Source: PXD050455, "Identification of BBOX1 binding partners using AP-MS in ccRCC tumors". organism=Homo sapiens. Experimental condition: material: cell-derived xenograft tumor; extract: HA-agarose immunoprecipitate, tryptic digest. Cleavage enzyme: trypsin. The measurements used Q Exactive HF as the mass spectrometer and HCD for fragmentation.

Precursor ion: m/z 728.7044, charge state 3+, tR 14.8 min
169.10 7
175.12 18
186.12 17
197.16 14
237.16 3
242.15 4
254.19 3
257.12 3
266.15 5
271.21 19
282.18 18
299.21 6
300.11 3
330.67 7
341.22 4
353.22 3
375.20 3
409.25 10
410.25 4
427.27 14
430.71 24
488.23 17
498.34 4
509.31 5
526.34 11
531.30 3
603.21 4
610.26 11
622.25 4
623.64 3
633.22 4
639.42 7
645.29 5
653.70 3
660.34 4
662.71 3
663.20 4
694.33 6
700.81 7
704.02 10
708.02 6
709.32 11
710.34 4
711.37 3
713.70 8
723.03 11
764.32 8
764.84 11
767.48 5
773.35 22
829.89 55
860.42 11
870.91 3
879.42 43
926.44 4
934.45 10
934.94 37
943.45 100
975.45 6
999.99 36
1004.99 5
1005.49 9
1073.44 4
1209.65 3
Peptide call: (cam)-KIQVLQQQADDAEERAER (50%); or K(cam)IQVLQQQADDAEERAER (35%)
Positional isomers that this scan does not fully resolve.
Peak assignments for the first candidate: y16++ = 943.45; y14++ = 829.89; y15++ = 879.42; y16-NH3++ = 934.94; y17++ = 999.99; y7++ = 430.71; y13++ = 773.35; a2+ = 271.21; y1+ = 175.12; b2-NH3+ = 282.18; y8++ = 488.23; b1+ = 186.12; b3+ = 427.27; parent-NH3+++ = 723.03; b4+ = 526.34; y7+ = 860.42; y12++ = 709.32; y13-NH3++ = 764.84; b3-H2O+ = 409.25; y16-H2O++ = 934.45; b17++ = 1005.49; b5+ = 639.42; y12-NH3++ = 700.81; y5++ = 330.67; y8+ = 975.45; b2+ = 299.21; b4-NH3+ = 509.31; y4++ = 266.15; b6+ = 767.48; y11++ = 645.29; int. IQV = 341.22; a4+ = 498.34; y5+ = 660.34; y9-NH3+ = 1073.44; int. IQ = 242.15; int. QQ = 257.12; b10+ = 1209.65; y15-NH3++ = 870.91; y3+ = 375.20; y4+ = 531.30